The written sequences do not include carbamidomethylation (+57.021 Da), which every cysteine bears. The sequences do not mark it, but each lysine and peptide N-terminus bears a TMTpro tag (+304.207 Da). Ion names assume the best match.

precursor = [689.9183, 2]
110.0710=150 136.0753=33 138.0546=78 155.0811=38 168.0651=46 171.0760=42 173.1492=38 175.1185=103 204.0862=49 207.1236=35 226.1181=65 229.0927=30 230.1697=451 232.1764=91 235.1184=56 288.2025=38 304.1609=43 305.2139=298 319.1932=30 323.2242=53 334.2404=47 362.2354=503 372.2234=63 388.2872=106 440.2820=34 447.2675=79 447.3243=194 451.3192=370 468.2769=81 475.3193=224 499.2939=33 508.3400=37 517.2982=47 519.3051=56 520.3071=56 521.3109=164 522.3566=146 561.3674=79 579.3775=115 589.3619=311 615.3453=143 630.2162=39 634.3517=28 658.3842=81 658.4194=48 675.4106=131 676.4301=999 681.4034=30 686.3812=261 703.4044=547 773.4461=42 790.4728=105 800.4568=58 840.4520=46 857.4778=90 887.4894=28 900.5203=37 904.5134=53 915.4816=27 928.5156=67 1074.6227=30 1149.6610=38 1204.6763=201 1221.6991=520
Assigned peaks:
ion	m/z
int. PG	155.0811
int. PGA	226.1181
int. NN	229.0927
intact tag	305.2139
a1	334.2404
b1	362.2354
a2	447.3243
y1	451.3192
b2	475.3193
y2	522.3566
a3	561.3674
y3	579.3775
b3	589.3619
y4-H2O	658.4194
a4	675.4106
y4	676.4301
prec-NH3^2	681.4034
b4-NH3	686.3812
b4	703.4044
y5-NH3	773.4461
y5	790.4728
b5	800.4568
b6-NH3	840.4520
b6	857.4778
y6-NH3	887.4894
a7	900.5203
y6	904.5134
b7	928.5156
Possible identities:
1) GINNPGAK (prob. 99%)
Chemical formula: C48[13C]14H105N13[15N]4O17
Calculated monoisotopic mass: 1377.8225 Da
Precursor mass error: -0.4 ppm
Share of listed intensity explained: 61%
Bond coverage: 7 of 7
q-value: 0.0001
Residues whose order the peaks leave open: none

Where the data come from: The biological source of the sample is Mus musculus. Sample details: material: chondrocytes; extract: total protein (unenriched); fraction: 10. Digest: trypsin. For these measurements the instrument was Orbitrap Fusion Lumos.